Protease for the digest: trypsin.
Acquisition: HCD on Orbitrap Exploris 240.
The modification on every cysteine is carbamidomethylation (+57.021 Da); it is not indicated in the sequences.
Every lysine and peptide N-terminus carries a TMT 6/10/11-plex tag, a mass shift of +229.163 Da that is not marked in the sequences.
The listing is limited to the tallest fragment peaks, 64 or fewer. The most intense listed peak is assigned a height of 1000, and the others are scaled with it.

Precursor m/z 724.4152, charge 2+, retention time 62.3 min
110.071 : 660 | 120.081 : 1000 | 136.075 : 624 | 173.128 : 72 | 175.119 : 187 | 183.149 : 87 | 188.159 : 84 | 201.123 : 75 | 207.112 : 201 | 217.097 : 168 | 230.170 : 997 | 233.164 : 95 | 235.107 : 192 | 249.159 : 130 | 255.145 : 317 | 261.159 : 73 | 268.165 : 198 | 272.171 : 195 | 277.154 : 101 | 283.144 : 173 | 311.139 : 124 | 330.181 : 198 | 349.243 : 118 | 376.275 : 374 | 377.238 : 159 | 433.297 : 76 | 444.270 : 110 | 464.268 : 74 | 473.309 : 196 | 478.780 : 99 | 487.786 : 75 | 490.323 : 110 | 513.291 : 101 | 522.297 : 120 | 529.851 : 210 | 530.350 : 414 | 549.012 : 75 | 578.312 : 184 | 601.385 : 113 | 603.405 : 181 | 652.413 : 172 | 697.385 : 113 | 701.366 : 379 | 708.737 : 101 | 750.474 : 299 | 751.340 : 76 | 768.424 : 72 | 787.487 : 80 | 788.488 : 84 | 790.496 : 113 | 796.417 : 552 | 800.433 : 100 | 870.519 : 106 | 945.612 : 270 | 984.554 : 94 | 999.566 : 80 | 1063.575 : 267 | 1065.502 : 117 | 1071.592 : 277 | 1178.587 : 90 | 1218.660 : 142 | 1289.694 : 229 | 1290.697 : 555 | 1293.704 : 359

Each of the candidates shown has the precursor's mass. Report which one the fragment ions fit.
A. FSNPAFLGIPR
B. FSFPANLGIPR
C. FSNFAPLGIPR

Chosen: C (FSNFAPLGIPR). Count of matched b and y ions: 9 for A, 7 for B and 11 for C.

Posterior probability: 0.99
Explained peaks:
- 175.119: y1
- 272.171: y2
- 652.413: y6
- 870.519: y8
- 984.554: y9
- 1071.592: y10
- 377.238: b1
- 464.268: b2
- 578.312: b3
- 796.417: b5
- 1063.575: b8
- 255.145: y2-NH3
- 349.243: a1
- 768.424: a5
- 268.165: int(PLG)
- 120.081: imm(F)
- 230.170: whole tag
Probable second peptide in the scan: LFIFHSSLPTAEAPGK (3+), giving y1 376.275, y2 433.297, b2 490.323, y3 530.350, y4 601.385, b3 603.405, b4 750.474, y8 999.566